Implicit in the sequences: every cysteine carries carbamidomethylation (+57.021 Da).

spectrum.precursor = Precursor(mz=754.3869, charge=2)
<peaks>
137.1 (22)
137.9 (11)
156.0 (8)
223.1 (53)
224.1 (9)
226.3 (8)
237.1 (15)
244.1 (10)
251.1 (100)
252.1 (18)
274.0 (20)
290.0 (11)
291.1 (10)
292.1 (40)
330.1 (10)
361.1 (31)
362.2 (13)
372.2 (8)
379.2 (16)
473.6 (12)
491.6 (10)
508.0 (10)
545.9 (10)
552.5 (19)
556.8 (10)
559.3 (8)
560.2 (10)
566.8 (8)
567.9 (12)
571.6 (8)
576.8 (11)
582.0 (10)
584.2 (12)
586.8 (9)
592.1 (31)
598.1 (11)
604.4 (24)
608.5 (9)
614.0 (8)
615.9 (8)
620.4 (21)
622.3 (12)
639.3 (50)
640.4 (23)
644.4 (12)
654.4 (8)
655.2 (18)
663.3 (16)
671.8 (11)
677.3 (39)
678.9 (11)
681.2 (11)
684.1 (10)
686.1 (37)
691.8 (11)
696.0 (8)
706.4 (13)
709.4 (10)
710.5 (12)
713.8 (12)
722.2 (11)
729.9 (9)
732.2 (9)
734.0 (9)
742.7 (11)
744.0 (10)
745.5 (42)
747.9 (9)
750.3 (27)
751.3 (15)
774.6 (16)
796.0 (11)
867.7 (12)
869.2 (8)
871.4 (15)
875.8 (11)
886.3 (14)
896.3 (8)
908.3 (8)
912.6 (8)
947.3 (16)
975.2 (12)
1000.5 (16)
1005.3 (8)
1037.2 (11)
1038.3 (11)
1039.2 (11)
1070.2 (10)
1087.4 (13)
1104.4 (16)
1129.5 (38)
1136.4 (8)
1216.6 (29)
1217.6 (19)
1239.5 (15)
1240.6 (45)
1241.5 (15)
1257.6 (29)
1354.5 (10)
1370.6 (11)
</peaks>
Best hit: HLQENK[Label:13C(6)15N(2)]PTMEHK[Label:13C(6)15N(2)], 0.99
Theoretical neutral mass: 1506.7584 Da
Matched intensity: 40%
Bond coverage: 8 of 11
Taxon: Homo sapiens
What each peak is:
137.1 → y1-18
223.1 → a2
251.1 → b2
292.1 → y2
361.1 → b3-18
379.2 → b3
622.3 → b5
677.3 → b11^2
686.1 → y11^2
745.5 → precursor-18^2
750.3 → y6
751.3 → y6 isotope
886.3 → y7
1000.5 → y8
1129.5 → y9
1216.6 → b10
1217.6 → b10 isotope
1240.6 → y10-17
1241.5 → y10-17 isotope
1257.6 → y10
1370.6 → y11

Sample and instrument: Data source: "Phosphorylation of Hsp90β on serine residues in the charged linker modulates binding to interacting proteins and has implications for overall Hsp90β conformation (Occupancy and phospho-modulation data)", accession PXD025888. The sample was obtained from Homo sapiens. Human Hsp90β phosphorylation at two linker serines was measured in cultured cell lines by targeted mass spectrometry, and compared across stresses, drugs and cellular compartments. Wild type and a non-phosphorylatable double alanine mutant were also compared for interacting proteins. The measurements were made on Orbitrap Fusion. Fragments were measured at unit resolution, so match them within 0.5 m/z.